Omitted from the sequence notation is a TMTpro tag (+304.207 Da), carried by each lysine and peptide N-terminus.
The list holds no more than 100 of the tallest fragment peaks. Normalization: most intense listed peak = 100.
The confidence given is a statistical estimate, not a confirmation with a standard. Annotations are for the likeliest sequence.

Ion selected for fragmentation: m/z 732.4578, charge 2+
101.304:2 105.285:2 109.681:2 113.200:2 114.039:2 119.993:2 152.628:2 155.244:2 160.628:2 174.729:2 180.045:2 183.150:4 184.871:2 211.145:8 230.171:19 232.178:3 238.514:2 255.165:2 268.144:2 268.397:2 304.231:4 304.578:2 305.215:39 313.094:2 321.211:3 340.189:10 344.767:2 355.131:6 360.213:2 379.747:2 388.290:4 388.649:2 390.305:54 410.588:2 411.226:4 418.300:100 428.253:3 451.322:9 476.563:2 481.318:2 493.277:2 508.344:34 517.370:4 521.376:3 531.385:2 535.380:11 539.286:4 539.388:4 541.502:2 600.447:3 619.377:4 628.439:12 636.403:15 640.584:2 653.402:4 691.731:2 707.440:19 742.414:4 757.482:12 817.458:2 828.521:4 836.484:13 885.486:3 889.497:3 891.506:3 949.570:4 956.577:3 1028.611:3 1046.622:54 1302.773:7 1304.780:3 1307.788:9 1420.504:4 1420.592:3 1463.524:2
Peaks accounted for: {"451.322": "y1", "508.344": "y2", "636.403": "y3", "707.440": "y4", "836.484": "y5", "949.570": "y6", "1046.622": "y7", "418.300": "b1", "628.439": "b3", "757.482": "b4", "828.521": "b5", "956.577": "b6", "619.377": "y3-NH3", "1028.611": "y7-H2O", "390.305": "a1", "600.447": "a3", "183.150": "internal PL-CO", "211.145": "internal PL", "340.189": "internal PLE", "411.226": "internal PLEA", "539.286": "internal PLEAQ", "305.215": "cleaved tag"}
Likeliest peptide: LPLEAQGK
Chance of being right: 90%
Modifications: only the fixed ones; Elemental formula: C54[13C]14H116N12[15N]4O18; Mass error: +0.4 ppm; Cleavages seen: 7 of 7; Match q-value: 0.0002; Protein's organism: Mus musculus; Stretches of unproven order: none

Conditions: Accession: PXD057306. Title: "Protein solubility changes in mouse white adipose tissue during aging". The sample material stems from Mus musculus. The sample: run type: fraction series; material: white adipose tissue; fraction: basic pH reverse phase fraction 34. Proteolysis: trypsin. Note that the data were acquired on Q Exactive HF with HCD fragmentation.